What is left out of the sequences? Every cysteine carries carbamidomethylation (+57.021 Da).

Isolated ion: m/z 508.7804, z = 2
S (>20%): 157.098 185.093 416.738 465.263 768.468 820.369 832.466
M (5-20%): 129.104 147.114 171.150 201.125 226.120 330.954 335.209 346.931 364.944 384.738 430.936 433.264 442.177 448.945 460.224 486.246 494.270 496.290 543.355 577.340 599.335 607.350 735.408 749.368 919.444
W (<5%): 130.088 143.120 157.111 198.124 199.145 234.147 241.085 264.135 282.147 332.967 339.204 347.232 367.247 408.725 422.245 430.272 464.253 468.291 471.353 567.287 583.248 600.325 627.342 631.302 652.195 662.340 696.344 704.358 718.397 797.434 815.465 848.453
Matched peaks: y1-H2O (129.104) | y1-NH3 (130.088) | y1 (147.114) | a2 (157.098) | b2 (185.093) | internal PQ-CO (198.124) | internal LS (201.125) | internal PQ (226.120) | y2 (234.147) | b3-H2O (264.135) | b3 (282.147) | internal PQL (339.204) | y3 (347.232) | y7-CH4SO++ (384.738) | y7++ (416.738) | y4-CH4SO (430.272) | y8-CH4SO++ (433.264) | y8++ (465.263) | y4 (494.270) | y5-CH4SO (543.355) | y5 (607.350) | y6 (735.408) | y7-CH4SO (768.468) | y7 (832.466)
Leading candidate: SPPQLM(+15.99)LSK, fairly high
Calculated monoisotopic mass: 1015.5372 Da
Backbone bonds with an ion: 8 of 8
Order not shown by the fragments: none

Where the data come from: organism=Homo sapiens. The digest was prepared with trypsin. Fragmentation mode: HCD.